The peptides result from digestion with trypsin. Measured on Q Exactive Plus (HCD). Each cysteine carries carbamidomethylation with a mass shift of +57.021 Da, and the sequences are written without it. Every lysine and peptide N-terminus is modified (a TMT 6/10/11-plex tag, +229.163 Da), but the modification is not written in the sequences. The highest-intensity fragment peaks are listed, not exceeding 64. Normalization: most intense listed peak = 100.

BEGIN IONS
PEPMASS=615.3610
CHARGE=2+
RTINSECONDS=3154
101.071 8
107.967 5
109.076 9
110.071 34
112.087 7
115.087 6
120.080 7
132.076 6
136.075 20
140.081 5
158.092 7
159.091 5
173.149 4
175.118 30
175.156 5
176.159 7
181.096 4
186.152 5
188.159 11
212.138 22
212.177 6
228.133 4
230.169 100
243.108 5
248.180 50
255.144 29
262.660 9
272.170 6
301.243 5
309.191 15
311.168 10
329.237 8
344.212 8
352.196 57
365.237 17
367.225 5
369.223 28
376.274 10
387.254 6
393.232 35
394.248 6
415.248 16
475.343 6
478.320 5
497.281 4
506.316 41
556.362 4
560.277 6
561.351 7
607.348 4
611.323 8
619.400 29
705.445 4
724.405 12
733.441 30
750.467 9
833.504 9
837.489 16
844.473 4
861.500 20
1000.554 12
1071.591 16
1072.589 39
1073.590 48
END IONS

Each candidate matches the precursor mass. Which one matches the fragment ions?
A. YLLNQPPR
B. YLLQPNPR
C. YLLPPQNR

The answer is A, YLLNQPPR. How many b and y ions does each candidate match? 12 for A, 8 for B and 7 for C.

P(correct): 0.99
Assigned peaks: 101.071 (immonium Q), 112.087 (immonium R-17), 136.075 (immonium Y), 158.092 (y1-17), 175.118 (y1), 228.133 (int(LN)), 230.169 (whole tag), 243.108 (int(NQ)), 255.144 (y2-17), 272.170 (y2), 352.196 (y3-17), 365.237 (a1), 369.223 (y3), 393.232 (b1), 478.320 (a2), 497.281 (y4), 506.316 (b2), 611.323 (y5), 619.400 (b3), 705.445 (a4), 724.405 (y6), 733.441 (b4), 833.504 (a5), 837.489 (y7), 844.473 (b5-17), 861.500 (b5)